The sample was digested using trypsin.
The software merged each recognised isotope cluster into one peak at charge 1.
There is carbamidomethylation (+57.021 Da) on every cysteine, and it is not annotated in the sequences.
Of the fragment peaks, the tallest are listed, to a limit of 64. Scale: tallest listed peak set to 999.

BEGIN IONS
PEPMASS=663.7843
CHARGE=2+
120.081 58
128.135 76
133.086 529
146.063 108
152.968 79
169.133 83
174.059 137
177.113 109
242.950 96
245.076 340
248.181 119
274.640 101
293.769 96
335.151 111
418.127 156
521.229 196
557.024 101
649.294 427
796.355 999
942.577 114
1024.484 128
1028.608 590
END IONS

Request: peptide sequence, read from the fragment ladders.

At charge 2+, a precursor m/z of 663.7843 gives a neutral mass of 1325.554 Da.

y-ion series, C-terminus onward, starting at 19.018 (water plus a proton):
y2 335.151: +316.133 = tentatively C(+57.02) + R, order unknown
y3 521.229: +186.078 = W
y4 649.294: +128.065 = Q
y5 796.355: +147.061 = F
y7 1024.484: +228.129 = tentatively D + L/I, or E + V, order unknown
Subtract the last y ion from the whole peptide (MH+): 302.08 = an unassigned stretch

b ladder from the N-terminus, baseline proton = 1.007:
b1 174.059: +173.052 = M with the terminal +42.01
b3 418.127: +244.068 = tentatively D + E, order unknown

From b 174.059, y 1024.484 and the neutral mass: 129.03 = E
From b 418.127, y 1024.484 and the neutral mass: 115.04 = D
From b 418.127, y 796.355 and the neutral mass: 113.09 = L/I

These steps get as far as [Acetyl]-MEDLFQW[316.133], leaving the gaps open. L is written for L/I.

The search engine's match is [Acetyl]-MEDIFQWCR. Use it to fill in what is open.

The gap of 316.133 is C[Carbamidomethyl]R, calculated 316.132.
The peptide's calculated mass is 1325.553 Da.

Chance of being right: 99%
Assigned peaks: 120.081 imm(F) | 146.063 a1+ | 174.059 b1+ | 245.076 internal-ED | 335.151 y2+ | 418.127 b3+ | 521.229 y3+ | 649.294 y4+ | 796.355 y5+ | 1024.484 y7+